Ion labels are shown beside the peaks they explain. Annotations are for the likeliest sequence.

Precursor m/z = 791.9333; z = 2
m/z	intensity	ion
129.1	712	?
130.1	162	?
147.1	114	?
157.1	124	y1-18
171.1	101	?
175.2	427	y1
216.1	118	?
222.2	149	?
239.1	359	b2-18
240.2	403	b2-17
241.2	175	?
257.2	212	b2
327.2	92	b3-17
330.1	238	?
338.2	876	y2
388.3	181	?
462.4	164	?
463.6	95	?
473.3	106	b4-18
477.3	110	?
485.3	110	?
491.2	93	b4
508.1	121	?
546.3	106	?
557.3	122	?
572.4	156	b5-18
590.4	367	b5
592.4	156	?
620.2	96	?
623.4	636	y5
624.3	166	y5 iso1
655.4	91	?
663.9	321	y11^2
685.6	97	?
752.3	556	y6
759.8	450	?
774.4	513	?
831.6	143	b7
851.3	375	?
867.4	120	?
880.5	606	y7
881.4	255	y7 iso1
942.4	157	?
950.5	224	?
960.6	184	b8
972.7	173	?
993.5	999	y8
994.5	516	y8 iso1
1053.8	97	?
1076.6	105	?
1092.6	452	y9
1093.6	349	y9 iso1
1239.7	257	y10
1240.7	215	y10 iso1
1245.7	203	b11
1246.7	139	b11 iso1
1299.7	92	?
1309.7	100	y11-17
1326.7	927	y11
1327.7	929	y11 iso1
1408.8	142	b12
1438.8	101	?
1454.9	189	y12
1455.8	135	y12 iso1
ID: KQSFVLKEGVEYR - 0.99
Molecular formula: C72H115N19O21; Calculated mass: 1581.8515 Da; Matched intensity: 67%; From protein: Rho GDP-dissociation inhibitor 1 (ARHGDIA, P52565); Measured neutral mass: 1581.852 Da

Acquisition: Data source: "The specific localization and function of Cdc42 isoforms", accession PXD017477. Organism of origin: Homo sapiens. Sample details: strain: HEK; material: cell lysate; extract: GFP-Trap immunoprecipitation, on-bead trypsin/LysC digest; time: 2 days after transfection. Protein cleavage by trypsin. Spectra were acquired by HCD fragmentation; the instrument was Orbitrap Fusion. Fragment m/z values are accurate only to about 0.5.